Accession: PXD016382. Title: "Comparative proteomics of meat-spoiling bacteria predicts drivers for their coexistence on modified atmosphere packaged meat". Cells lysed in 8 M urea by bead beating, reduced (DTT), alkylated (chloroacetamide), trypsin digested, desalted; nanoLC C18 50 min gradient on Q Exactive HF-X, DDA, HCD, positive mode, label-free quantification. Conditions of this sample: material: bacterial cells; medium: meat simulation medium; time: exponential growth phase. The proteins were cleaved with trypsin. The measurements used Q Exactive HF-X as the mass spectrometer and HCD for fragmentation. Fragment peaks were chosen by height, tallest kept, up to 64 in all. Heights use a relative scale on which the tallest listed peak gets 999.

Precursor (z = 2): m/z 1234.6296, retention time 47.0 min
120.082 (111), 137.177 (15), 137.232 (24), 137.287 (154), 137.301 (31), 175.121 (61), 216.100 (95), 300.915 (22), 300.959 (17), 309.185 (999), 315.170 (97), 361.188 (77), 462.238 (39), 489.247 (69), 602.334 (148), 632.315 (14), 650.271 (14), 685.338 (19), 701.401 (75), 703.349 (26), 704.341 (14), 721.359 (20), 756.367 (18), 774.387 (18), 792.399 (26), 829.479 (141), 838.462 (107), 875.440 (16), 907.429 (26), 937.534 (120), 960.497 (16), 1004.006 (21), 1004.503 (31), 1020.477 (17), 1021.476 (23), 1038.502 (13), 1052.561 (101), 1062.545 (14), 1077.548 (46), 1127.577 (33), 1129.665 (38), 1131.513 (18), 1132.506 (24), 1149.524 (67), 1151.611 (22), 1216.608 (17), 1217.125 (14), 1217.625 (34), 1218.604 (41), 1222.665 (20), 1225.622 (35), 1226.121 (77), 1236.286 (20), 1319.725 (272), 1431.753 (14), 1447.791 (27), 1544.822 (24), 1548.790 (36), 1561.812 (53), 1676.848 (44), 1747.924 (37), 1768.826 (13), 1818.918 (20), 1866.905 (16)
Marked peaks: [(175.12, "y1"), (361.19, "y3"), (489.25, "y4"), (602.33, "y5"), (701.40, "y6"), (838.46, "y7"), (937.53, "y8"), (1052.56, "y9"), (1222.67, "y11"), (1319.73, "y12"), (1447.79, "y13"), (1561.81, "y14"), (1676.85, "y15"), (1818.92, "y17"), (960.50, "y18++"), (1004.01, "y19++"), (1077.55, "y20++"), (216.10, "b2"), (315.17, "b3"), (462.24, "b4"), (721.36, "b7"), (792.40, "b8"), (907.43, "b9"), (1021.48, "b10"), (1149.52, "b11"), (1866.91, "b18"), (1544.82, "y14-NH3"), (632.32, "b6-H2O"), (703.35, "b7-H2O"), (704.34, "b7-NH3"), (774.39, "b8-H2O"), (1131.51, "b11-H2O"), (1132.51, "b11-NH3"), (1225.62, "precursor-H2O++"), (1226.12, "precursor-NH3++"), (120.08, "imm F"), (1004.50, "y19++ 13C")]
Interpretation: SQVFSTAADNQPAVDVHVLQGER (99%)
Mods: none; Chemical formula: C105H166N32O37; Theoretical neutral mass: 2467.2092 Da; Explained intensity: 53%; Backbone bonds with an ion: 19 of 22; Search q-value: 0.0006; Precursor neutral mass: 2467.245 Da